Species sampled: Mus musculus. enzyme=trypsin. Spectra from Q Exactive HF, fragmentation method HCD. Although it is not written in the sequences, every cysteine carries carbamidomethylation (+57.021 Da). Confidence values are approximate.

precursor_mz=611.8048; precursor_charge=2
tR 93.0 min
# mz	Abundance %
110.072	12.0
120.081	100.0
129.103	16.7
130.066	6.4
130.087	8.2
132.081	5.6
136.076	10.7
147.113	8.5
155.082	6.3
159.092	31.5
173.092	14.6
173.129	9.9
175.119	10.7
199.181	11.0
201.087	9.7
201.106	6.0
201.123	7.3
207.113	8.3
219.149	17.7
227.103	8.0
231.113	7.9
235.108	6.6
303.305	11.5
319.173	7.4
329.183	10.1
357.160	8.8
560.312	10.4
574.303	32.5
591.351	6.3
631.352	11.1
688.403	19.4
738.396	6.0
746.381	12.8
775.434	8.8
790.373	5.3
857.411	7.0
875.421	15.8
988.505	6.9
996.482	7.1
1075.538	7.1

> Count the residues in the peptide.
Residue count: 11.

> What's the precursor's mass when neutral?
M = (m/z − 1.00728) × 2 = 1221.595 Da.

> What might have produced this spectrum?
FSIEDALQSGR
ID confidence: 90%
Lower-ranked matches: none found

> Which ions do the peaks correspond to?
120.08 is F immonium, 175.12 is y1, 207.11 is a2, 235.11 is b2, 319.17 is y3, 329.18 is internal LQS, 560.31 is y5, 631.35 is y6, 746.38 is y7, 857.41 is y8-H2O, 875.42 is y8, 988.51 is y9, 1075.54 is y10

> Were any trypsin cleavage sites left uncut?
No missed cleavages.

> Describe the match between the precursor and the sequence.
We calculate m/z 611.8068, so the error is -3.2 ppm.

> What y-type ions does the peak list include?
y1, y3, y5, y6, y7, y8, y9 and y10.

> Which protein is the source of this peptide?
Periplakin (Ppl, Q9R269), residues 1718 to 1728.